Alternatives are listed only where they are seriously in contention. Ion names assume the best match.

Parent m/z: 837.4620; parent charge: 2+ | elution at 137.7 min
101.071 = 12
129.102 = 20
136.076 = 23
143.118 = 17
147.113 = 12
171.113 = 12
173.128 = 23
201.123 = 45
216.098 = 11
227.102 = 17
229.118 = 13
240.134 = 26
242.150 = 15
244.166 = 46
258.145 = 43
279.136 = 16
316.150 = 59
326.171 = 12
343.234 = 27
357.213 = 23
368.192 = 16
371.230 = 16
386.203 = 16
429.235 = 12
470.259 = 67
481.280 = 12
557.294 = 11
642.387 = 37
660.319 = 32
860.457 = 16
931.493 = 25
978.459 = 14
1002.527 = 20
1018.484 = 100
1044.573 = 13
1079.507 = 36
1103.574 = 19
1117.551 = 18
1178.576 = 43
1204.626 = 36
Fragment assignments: 129.102 y1-H2O+, 147.113 y1+, 173.128 a2+, 201.123 b2+, 240.134 b3-H2O+, 258.145 b3+, 343.234 a4+, 357.213 internal SGLV, 371.230 b4+, 429.235 y4-NH3+, 642.387 y6+, 860.457 y8+, 931.493 y9+, 1002.527 y10+, 1103.574 y11+, 1204.626 y12+
Assignment: ISGLVTTAASMPVDIAK
Probability correct: 99%
Chemical formula: C73H128N18O24S; Error: +1.5 ppm; Explained intensity: 39%; Backbone bonds with an ion: 10 of 16; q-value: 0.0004; Organism: Homo sapiens; Order not shown by the fragments: I1-S2, S10-M11, P12-A16

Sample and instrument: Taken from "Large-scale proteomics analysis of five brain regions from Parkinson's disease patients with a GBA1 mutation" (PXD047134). The sample was obtained from Homo sapiens. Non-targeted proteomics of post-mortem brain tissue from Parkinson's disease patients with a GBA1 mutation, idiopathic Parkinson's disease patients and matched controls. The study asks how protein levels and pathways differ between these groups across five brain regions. The sample: material: brain tissue; clinical group: idiopathic Parkinson's disease. The protease here was trypsin. Acquired on Q Exactive HF with HCD.